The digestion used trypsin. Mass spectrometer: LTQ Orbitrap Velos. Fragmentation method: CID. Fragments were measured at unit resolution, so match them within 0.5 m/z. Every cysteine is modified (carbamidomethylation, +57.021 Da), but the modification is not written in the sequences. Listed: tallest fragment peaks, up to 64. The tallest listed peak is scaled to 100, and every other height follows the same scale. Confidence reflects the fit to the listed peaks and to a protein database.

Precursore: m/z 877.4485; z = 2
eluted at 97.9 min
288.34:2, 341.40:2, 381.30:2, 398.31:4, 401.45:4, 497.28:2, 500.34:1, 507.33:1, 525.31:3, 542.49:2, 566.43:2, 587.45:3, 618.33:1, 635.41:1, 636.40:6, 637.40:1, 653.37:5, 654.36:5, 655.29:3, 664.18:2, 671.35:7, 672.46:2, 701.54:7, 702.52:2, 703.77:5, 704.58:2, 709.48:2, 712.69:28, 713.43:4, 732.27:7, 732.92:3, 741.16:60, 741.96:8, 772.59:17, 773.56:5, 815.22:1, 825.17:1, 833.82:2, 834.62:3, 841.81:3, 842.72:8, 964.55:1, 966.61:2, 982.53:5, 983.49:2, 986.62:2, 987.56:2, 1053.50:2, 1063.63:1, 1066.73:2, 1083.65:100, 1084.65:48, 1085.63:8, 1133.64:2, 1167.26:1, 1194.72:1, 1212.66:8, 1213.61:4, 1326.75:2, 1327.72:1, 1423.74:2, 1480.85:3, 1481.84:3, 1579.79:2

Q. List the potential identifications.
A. SWGPNEPDVANSVIIR
Probability correct: 0.99

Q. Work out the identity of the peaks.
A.
- y3+, 401.45
- y5+, 587.45
- y6+, 701.54
- y7+, 772.59
- y9+, 986.62
- y10+, 1083.65
- y11+, 1212.66
- y13++, 712.69
- y14+, 1480.85
- y14++, 741.16
- b6+, 671.35
- b9+, 982.53
- b10+, 1053.50
- b5-NH3+, 525.31
- b6-H2O+, 653.37
- b6+ 13C, 672.46
- y6+ 13C, 702.52
- y7+ 13C, 773.56
- b9+ 13C, 983.49
- y10+ 13C, 1084.65
- y11+ 13C, 1213.61
- y14+ 13C, 1481.84

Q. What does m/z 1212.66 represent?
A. The peak at m/z 1212.66 is assigned to y11+, which represents the last 11 residues (EPDVANSVIIR), charge 1+.